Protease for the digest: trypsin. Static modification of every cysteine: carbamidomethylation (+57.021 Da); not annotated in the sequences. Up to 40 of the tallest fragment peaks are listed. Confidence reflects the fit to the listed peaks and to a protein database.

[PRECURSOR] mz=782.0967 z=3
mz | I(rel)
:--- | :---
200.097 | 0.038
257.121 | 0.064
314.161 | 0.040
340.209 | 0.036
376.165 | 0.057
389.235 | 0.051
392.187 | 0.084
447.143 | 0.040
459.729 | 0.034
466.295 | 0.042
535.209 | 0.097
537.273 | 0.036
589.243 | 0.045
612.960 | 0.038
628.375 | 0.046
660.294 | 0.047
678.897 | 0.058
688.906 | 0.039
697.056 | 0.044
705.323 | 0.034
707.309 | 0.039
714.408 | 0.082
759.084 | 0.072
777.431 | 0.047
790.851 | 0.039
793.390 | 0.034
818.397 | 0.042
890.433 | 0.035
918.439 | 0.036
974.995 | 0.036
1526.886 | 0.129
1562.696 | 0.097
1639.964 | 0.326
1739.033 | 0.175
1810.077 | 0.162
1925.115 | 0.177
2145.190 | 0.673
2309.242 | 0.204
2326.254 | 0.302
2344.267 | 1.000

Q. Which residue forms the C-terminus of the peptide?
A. It is lysine (K).

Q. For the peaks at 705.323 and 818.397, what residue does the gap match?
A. Observed difference: 113.074. Matching residue: leucine or isoleucine (L/I). Residue mass: 113.084.

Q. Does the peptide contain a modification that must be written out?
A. None.

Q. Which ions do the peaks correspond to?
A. 389.235: y3 +LEK; 628.375: y12^2; 678.897: y13^2 +T; 714.408: y14^2 +A; 1526.886: y15 +V; 1639.964: y16 +I; 1739.033: y17 +V; 1810.077: y18 +A; 1925.115: y19 +D; 2145.190: y21 +GY; 257.121: b3 +AQG; 535.209: b5 +YD; 705.323: b7 +AV; 818.397: b8 +I; 2344.267: precursor

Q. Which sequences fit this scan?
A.
- AQGYDAVIVATGANKPGTLKLEK [99%]

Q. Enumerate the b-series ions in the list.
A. b3, b5, b7 and b8.

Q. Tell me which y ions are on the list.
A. y3, y12, y13, y14, y15, y16, y17, y18, y19 and y21.